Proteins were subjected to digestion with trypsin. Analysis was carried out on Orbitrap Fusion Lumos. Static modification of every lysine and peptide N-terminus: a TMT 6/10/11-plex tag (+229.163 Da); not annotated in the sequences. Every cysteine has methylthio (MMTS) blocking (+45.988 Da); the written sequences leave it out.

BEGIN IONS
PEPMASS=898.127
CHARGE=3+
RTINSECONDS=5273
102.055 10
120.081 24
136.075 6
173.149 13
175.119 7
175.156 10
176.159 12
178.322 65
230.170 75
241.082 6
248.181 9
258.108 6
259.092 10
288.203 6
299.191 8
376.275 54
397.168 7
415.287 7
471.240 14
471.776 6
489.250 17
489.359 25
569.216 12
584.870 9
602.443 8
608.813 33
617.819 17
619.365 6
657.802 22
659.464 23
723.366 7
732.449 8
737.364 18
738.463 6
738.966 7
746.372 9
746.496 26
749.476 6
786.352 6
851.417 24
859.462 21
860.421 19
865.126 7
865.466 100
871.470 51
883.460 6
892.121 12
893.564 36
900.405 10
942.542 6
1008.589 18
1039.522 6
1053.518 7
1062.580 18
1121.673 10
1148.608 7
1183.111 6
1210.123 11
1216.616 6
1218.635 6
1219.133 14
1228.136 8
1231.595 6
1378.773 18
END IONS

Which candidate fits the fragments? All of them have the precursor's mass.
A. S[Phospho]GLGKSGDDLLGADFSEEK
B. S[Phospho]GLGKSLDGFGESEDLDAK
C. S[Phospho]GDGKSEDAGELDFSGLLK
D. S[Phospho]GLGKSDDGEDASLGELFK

C
Number of matched b and y ions: 3 for A, 3 for B, 16 for C and 3 for D.

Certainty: firm
Fragment ions: 102.06 [immonium E], 120.08 [immonium F], 230.17 [whole tag], 258.11 [AGE internal], 376.28 [y1], 397.17 [b1], 415.29 [GK internal], 471.24 [b3-H3PO4], 489.36 [y2], 569.22 [b3], 602.44 [y3], 608.81 [b8-H3PO4²⁺], 657.80 [b8²⁺], 659.46 [y4], 737.36 [b11-H3PO4²⁺], 746.50 [y5], 786.35 [b11²⁺], 851.42 [b13-H3PO4²⁺], 865.47 [parent-H3PO4³⁺], 892.12 [parent-H2O³⁺], 893.56 [y6], 900.41 [b13²⁺], 1008.59 [y7], 1062.58 [y16²⁺], 1121.67 [y8], 1148.61 [y18²⁺], 1216.62 [b8-H3PO4], 1378.77 [y11]